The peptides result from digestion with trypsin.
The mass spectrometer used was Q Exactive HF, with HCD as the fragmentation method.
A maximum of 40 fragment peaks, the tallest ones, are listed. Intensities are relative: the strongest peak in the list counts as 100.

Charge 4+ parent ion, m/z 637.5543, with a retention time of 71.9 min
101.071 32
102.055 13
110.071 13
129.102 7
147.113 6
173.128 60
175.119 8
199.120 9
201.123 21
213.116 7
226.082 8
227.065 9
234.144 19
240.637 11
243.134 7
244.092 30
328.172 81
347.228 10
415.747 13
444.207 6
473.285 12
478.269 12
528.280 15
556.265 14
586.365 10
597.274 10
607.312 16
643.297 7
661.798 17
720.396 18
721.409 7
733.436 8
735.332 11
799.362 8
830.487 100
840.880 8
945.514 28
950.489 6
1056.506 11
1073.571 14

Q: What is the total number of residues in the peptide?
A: Length: 22 residues.

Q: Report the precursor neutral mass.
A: 2546.188 Da, i.e. (m/z − 1.00728) × 4.

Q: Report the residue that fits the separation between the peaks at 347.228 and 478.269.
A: Measured gap 131.041 versus residue mass 131.040: a match to methionine (M).

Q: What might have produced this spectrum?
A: RGNPMSEQGVHEFQTEIEMLSK (prob. 0.99)

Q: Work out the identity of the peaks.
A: imm Q (101.071) | imm E (102.055) | imm H (110.071) | y1-H2O+ (129.102) | y1+ (147.113) | b4++ (213.116) | y2+ (234.144) | b3+ (328.172) | y3+ (347.228) | y4+ (478.269) | b5+ (556.265) | b11++ (597.274) | y5+ (607.312) | b6+ (643.297) | b12++ (661.798) | y6+ (720.396) | b13++ (735.332) | b14++ (799.362) | b15-H2O++ (840.880) | y8+ (950.489)